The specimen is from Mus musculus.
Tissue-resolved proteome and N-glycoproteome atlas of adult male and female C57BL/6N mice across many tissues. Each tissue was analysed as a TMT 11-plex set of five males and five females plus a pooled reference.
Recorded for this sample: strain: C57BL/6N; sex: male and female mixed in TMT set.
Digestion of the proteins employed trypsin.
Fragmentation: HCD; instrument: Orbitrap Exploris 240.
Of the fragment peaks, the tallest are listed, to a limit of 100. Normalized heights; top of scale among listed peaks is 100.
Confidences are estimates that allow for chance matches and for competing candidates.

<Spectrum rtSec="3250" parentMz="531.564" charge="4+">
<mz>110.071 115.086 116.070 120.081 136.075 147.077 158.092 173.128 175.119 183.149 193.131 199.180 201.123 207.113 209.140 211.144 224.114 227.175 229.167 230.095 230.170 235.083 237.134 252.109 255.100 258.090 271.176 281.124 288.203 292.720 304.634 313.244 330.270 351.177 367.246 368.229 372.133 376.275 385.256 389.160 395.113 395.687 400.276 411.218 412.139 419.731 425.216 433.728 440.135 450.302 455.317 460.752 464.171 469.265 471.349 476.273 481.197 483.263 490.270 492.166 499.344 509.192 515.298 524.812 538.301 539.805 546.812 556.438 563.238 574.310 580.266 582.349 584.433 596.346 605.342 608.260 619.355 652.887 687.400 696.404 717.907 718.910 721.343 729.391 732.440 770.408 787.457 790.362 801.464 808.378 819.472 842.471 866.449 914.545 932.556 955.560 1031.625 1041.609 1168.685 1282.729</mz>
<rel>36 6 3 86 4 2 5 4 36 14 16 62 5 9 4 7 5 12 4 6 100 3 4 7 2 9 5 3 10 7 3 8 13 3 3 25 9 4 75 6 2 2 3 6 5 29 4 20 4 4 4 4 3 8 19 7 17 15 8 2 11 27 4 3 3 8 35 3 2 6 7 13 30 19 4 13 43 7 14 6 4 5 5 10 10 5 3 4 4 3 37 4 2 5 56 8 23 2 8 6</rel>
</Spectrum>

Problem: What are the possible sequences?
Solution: IIK[TMT6plex]PC[Carbamidomethyl]NHVLSLSFPIR
How sure: 0.99

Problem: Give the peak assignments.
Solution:
  175.119 y(1)
  288.203 y(2)
  385.256 y(3)
  193.131 y(3)^2
  619.355 y(5)
  732.440 y(6)
  819.472 y(7)
  932.556 y(8)
  1031.625 y(9)
  1168.685 y(10)
  1282.729 y(11)
  770.408 y(13)^2
  227.175 b(2)
  584.433 b(3)
  292.720 b(3)^2
  955.560 b(6)
  546.812 b(7)^2
  596.346 b(8)^2
  652.887 b(9)^2
  696.404 b(10)^2
  158.092 y(1)-NH3
  271.176 y(2)-NH3
  367.246 y(3)-H2O
  368.229 y(3)-NH3
  515.298 y(4)-NH3
  801.464 y(7)-H2O
  914.545 y(8)-H2O
  538.301 b(7)-NH3^2
  687.400 b(10)-H2O^2
  787.457 b(12)-H2O^2
  199.180 a(2)
  556.438 a(3)
  173.128 internal LS-CO
  183.149 internal PI-CO
  201.123 internal LS
  209.140 internal HV-CO
  211.144 internal PI
  224.114 internal NH-CO
  230.095 internal PC[Carbamidomethyl]-CO
  237.134 internal HV
  252.109 internal NH
  258.090 internal PC[Carbamidomethyl]
  351.177 internal NHV
  372.133 internal PC[Carbamidomethyl]N
  412.139 internal C[Carbamidomethyl]NH
  455.317 internal K[TMT6plex]P
  471.349 internal IK[TMT6plex]
  509.192 internal PC[Carbamidomethyl]NH
  608.260 internal PC[Carbamidomethyl]NHV
  721.343 internal PC[Carbamidomethyl]NHVL
  729.391 internal K[TMT6plex]PC[Carbamidomethyl]N
  110.071 immonium H
  120.081 immonium F
  230.170 tag ion

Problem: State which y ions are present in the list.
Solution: y1, y2, y3, y5, y6, y7, y8, y9, y10, y11 and y13.

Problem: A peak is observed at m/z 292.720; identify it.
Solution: What appears at m/z 292.720 is b(3)^2, namely the first 3 residues (IIK), charge 2+.

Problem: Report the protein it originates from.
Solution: Glutamate dehydrogenase 1, mitochondrial (Glud1, P26443), residues 108 to 123.